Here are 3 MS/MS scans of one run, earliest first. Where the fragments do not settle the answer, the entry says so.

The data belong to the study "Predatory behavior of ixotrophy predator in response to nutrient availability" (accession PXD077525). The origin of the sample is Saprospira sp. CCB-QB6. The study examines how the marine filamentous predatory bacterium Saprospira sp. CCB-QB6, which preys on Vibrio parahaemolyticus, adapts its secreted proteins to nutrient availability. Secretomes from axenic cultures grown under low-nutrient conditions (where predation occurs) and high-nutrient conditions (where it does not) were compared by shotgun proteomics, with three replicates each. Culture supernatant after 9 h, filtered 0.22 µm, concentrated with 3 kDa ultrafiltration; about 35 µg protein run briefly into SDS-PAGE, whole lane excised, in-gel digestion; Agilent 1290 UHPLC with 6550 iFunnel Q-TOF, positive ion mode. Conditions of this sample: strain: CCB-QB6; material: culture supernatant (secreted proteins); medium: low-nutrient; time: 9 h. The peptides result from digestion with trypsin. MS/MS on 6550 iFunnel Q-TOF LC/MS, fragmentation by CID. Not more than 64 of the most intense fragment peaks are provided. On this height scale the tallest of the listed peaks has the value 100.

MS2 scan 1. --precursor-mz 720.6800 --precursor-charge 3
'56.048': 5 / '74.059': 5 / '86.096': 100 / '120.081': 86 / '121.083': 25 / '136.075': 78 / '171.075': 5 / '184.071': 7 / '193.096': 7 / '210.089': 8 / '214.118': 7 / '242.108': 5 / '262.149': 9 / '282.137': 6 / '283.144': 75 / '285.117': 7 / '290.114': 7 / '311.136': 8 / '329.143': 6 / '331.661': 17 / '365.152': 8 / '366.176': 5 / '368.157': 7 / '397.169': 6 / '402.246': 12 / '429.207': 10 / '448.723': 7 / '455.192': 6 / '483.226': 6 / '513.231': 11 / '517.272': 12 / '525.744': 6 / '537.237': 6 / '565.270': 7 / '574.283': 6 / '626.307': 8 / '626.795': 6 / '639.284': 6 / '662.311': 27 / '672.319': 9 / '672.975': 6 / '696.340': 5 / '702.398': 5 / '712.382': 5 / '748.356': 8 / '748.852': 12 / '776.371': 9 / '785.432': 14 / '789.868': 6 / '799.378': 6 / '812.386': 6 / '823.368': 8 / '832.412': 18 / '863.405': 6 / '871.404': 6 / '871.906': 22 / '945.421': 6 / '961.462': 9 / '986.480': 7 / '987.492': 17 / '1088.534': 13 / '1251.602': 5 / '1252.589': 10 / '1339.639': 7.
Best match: ASLNSTPGQTQ[Deamidated]IEGIPSSESR
Est. probability: 25%
Alternative assignments: ASLNSTPGQ[Deamidated]TQIEGIPSSESR - 20%; ASLN[Deamidated]STPGQTQIEGIPSSESR - 5%
The doubt is over which residue is modified.
Annotation (best match): {"immonium L/I": 86.096, "y6": 662.311, "y8": 832.412, "y6(2+)": 331.661, "int(PGQTQ[Deamidated])": 513.231, "y9": 961.462, "y2": 262.149, "b6": 574.283, "immonium T": 74.059}

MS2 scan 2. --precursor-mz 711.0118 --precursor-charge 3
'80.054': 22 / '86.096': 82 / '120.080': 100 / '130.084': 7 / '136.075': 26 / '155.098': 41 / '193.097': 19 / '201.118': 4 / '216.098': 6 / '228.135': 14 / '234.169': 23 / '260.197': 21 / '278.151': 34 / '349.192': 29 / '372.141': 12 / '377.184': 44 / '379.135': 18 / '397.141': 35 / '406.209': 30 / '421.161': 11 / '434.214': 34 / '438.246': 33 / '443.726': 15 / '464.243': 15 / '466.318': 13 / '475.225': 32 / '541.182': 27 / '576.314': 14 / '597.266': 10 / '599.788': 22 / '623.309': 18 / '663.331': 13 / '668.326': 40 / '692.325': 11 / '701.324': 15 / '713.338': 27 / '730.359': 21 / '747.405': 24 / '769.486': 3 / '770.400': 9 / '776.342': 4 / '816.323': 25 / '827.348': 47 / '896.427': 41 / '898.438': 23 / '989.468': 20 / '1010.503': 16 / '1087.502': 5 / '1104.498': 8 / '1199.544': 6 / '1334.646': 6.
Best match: N[Deamidated]GHSLLGSFIDGYYLSGAMK
Est. probability: 75%
Annotation: {"immonium F": 120.080, "immonium L/I": 86.096, "b9-H2O": 896.427, "b4": 397.141, "y2": 278.151, "y5-H2O": 475.225, "y4": 406.209, "y3": 349.192, "immonium Y": 136.075, "y9": 989.468, "b4-H2O": 379.135, "b6": 623.309, "y10": 1104.498, "y1-NH3": 130.084, "int(SGA)": 216.098}

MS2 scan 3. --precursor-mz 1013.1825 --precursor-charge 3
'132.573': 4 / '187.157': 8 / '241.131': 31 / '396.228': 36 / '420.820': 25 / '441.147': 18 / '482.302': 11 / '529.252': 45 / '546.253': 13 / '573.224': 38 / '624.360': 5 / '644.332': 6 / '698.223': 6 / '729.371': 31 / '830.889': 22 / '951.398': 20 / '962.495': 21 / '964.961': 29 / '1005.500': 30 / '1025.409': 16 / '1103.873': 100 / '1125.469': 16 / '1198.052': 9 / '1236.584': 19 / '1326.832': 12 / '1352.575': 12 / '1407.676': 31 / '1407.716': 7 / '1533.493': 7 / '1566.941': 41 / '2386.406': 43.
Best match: GGSMGNFSGTSAAAPLVTAAIGLIYSLPC[Carbamidomethyl]PR picked at isotope +1
Est. probability: 55%
Annotation: {"y4": 529.252, "y6": 729.371, "y8": 1005.500, "b13": 1125.469}